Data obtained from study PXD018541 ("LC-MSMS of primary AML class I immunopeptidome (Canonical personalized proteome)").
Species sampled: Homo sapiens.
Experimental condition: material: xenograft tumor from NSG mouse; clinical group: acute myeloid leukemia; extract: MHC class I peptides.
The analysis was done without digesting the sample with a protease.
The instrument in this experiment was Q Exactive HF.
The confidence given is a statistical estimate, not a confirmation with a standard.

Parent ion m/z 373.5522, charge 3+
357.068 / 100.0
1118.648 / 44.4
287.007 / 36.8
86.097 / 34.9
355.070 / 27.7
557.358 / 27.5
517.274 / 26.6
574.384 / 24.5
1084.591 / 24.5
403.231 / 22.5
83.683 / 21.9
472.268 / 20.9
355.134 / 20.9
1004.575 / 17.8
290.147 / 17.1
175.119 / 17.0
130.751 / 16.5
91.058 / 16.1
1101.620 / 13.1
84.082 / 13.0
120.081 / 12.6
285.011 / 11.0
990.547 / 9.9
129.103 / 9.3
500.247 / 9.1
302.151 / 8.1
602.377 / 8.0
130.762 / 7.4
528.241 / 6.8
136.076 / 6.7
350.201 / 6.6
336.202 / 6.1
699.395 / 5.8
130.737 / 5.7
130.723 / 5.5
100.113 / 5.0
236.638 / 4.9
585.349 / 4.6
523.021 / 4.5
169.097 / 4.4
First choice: KRFGLNIDR, almost certain
Mods: none
Monoisotopic mass: 1117.6356 Da
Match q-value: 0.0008
Organism: Homo sapiens
Measured neutral mass: 1117.635 Da
Identified fragments: prec = 1118.65, L/I immonium = 86.10, y_4 = 517.27, a_5 = 574.38, y_3 = 403.23, b_4-NH3 = 472.27, y_2 = 290.15, y_1 = 175.12, K-NH3 immonium = 84.08, F immonium = 120.08, y_8 = 990.55, y_4-NH3 = 500.25, b_5 = 602.38, b_6-NH3^2+ = 350.20, b_6-NH3 = 699.40, b_4-NH3^2+ = 236.64, b_5-NH3 = 585.35